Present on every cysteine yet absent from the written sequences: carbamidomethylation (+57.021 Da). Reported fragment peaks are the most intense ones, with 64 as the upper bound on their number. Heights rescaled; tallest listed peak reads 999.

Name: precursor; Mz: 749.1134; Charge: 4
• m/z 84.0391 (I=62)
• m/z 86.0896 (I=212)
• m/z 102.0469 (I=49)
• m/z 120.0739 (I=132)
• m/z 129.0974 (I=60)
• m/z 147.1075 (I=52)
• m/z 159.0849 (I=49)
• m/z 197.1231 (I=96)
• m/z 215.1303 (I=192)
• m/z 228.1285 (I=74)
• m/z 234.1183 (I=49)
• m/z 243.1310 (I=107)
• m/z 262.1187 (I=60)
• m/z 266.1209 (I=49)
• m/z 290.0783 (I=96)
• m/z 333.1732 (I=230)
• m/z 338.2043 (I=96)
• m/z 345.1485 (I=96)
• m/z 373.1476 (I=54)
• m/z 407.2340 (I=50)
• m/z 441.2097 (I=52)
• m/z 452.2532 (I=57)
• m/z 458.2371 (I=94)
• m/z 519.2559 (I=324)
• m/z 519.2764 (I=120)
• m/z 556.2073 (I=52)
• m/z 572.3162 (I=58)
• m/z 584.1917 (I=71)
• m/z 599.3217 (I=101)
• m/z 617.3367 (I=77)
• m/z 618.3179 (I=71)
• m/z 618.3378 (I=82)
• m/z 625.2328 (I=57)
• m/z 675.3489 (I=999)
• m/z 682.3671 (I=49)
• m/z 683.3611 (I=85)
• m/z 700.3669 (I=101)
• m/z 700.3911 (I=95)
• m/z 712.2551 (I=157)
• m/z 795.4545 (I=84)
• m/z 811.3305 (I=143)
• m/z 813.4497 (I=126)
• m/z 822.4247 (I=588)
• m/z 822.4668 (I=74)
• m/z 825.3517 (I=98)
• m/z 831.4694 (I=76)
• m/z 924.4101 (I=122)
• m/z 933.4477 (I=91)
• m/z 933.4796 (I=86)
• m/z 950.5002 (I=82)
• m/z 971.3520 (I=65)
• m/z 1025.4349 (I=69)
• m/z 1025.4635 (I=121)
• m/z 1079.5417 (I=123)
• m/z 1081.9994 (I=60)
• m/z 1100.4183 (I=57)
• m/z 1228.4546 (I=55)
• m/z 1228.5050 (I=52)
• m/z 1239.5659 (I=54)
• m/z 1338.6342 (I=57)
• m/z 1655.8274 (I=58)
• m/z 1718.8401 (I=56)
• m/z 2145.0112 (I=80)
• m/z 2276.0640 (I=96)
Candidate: ELLNFTLLSDEDHQVCEQFGVWGEK
ID confidence: 99%
Molecular formula: C133H197N33O44S
Calculated monoisotopic mass: 2992.3913 Da
Precursor error: +11.1 ppm
Share of listed intensity explained: 52%
Cleavages seen: 14 of 24
Precursor neutral mass: 2992.424 Da
Residues whose order the peaks leave open: E1-L2, L3-F5, S9-D10, E11-Q14, E17-Q18, G23-K25
Assignments: y3 +GEK at 333.1732, y4 +W at 519.2559, y5 +V at 618.3179, y6 +G at 675.3489, y7 +F at 822.4247, y9 +EQ at 1079.5417, y10 +C at 1239.5659, y11 +V at 1338.6342, y15++ at 924.4101, y17++ +SD at 1025.4349, y18++ +L at 1081.9994, y19 +L at 2276.0640, b2 +EL at 243.1310, b5 +LNF at 617.3367, b7 +TL at 831.4694, b14 at 1655.8274, y8-NH3 at 933.4477, b3-H2O at 338.2043, b4-H2O at 452.2532, b5-H2O at 599.3217, b6-H2O at 700.3669, b7-H2O at 813.4497, internal NF at 262.1187

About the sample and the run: Sample from Escherichia coli. Sample conditions: extract: phosphopeptide enrichment. The digesting enzyme was trypsin. The instrument in this experiment was TripleTOF 5600.